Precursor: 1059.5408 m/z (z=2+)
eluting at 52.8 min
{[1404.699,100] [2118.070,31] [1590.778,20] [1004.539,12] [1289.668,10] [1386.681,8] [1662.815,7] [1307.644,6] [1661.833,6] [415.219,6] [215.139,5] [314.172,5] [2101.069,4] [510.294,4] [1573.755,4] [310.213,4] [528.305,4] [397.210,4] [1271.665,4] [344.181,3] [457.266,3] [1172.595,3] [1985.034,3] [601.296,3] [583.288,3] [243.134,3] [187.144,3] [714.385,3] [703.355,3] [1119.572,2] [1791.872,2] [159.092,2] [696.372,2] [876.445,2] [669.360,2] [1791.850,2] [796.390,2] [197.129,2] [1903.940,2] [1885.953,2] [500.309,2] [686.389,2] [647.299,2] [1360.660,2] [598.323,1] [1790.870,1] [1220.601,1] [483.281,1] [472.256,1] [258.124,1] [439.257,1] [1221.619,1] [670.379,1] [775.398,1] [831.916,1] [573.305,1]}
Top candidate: LTLEAWPSTDKTKREEVD (secure)
PTMs: none
Precursor mass error: +1.4 ppm
Share of listed intensity explained: 83%
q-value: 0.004
Source protein: Amelogenin, X isoform (AMELX, Q99217)
Species: Homo sapiens
Stretches of unproven order: L1-T2, R14-E16
Fragment matches: [(159.092, "imm(W)"), (187.144, "a2"), (197.129, "b2-H2O"), (215.139, "b2"), (243.134, "int LE"), (258.124, "int AW"), (310.213, "b3-H2O"), (314.172, "int LEA"), (344.181, "int TLE"), (415.219, "int TLEA"), (439.257, "b4-H2O"), (457.266, "b4"), (500.309, "a5"), (510.294, "b5-H2O"), (528.305, "b5"), (647.299, "y5"), (686.389, "a6"), (696.372, "b6-H2O"), (714.385, "b6"), (775.398, "y6"), (876.445, "y7"), (1004.539, "y8"), (1119.572, "y9"), (1220.601, "y10"), (1307.644, "y11"), (1386.681, "y12-H2O"), (1404.699, "y12"), (1573.755, "y13-NH3"), (1590.778, "y13"), (1661.833, "y14"), (1790.870, "y15"), (1791.872, "y15 13C"), (1885.953, "b16"), (1903.940, "y16"), (1985.034, "b17"), (2118.070, "precursor")]

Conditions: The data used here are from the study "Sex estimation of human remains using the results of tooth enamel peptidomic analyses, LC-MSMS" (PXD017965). The sample under study is from Homo sapiens. Enamel etched with 1.5 M HCl (three 4-min or one 10-min incubation), dried, desalted on SDB-XC StageTips; nanoLC on 50 cm C18 column, Q Exactive Plus, data-dependent HCD MS/MS. The sample: material: tooth enamel (archaeological remains). A protease was not used on the sample before the peptides were measured.